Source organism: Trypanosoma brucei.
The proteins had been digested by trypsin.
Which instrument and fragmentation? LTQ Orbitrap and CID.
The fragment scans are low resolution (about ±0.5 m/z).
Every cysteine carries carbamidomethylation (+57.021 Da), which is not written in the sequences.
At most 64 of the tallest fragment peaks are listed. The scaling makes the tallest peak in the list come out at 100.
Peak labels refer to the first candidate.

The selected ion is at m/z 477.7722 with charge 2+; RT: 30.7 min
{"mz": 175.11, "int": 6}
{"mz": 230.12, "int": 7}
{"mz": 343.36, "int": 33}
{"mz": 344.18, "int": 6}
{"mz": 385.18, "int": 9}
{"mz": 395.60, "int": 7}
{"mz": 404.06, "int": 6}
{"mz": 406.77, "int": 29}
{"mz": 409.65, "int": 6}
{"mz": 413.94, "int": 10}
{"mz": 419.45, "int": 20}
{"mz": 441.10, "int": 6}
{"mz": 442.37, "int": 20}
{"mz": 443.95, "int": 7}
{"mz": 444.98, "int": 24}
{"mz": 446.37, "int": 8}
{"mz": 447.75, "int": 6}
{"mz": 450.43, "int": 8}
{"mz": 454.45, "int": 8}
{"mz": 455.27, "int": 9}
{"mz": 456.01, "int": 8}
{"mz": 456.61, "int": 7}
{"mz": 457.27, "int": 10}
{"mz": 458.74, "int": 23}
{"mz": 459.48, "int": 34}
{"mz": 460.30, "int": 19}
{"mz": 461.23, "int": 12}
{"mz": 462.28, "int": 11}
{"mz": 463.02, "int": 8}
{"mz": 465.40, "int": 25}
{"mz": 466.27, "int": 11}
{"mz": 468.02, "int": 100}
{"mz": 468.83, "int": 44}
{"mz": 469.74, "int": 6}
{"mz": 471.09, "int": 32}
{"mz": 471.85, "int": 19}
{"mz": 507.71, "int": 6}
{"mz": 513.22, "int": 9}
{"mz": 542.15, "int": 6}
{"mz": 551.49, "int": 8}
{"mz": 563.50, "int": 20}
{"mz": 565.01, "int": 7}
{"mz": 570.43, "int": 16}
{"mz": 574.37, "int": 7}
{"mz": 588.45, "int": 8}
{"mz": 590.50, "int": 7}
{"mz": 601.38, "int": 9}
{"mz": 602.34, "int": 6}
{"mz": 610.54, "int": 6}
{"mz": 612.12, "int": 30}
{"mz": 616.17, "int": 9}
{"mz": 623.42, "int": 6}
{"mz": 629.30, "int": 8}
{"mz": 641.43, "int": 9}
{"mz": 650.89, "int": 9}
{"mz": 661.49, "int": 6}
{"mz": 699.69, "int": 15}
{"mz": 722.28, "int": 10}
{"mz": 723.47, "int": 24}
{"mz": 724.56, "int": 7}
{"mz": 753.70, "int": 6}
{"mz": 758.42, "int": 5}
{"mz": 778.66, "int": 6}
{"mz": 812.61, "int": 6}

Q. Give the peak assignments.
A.
m/z 175.11: y1
m/z 343.36: y3
m/z 442.37: y4
m/z 570.43: y5
m/z 699.69: y6
m/z 812.61: y7
m/z 406.77: y7 2+
m/z 385.18: b4
m/z 513.22: b5

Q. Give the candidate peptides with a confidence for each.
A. AAIEQVPAR (secure)

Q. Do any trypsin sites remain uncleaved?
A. Count: 0.

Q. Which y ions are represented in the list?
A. y1, y3, y4, y5, y6 and y7.